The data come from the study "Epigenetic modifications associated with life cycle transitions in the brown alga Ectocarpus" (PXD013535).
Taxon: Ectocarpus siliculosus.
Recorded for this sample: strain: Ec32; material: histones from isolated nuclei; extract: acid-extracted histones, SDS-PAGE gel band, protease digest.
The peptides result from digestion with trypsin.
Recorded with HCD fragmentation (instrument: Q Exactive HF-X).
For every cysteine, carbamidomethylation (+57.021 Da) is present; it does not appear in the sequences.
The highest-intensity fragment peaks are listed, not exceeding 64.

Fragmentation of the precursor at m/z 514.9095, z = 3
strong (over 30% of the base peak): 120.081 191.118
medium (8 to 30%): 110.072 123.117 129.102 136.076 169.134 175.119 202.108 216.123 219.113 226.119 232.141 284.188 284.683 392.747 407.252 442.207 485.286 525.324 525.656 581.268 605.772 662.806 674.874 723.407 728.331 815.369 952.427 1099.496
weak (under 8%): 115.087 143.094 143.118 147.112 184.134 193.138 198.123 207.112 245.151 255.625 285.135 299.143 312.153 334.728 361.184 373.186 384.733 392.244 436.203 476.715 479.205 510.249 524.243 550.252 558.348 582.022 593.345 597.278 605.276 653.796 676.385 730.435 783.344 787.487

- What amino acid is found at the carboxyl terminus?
  The residue is arginine (R).

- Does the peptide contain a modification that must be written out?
  No modification to report.

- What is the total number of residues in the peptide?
  The peptide has 13 residues.

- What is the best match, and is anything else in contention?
  - FAPQFHSFGYEGR	secure, 99%

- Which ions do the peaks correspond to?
  - imm F, 120.081
- a2, 191.118
- y11(2+), 662.806
- PQ internal, 226.119
- y5, 581.268
- imm Y, 136.076
- b2, 219.113
- y8, 952.427
- y9, 1099.496
- y6, 728.331
- y2, 232.141
- y11(3+), 442.207
- y1, 175.119
- y10-NH3(2+), 605.772
- imm H, 110.072
- PQF internal, 373.186
- y8(2+), 476.715
- PQ-CO internal, 198.123
- y10-H2O(2+), 605.276
- y3, 361.184
- y9(2+), 550.252
- FH internal, 285.135
- PQFHS internal, 597.278
- y4, 524.243
- PQFH internal, 510.249
- y11-H2O(2+), 653.796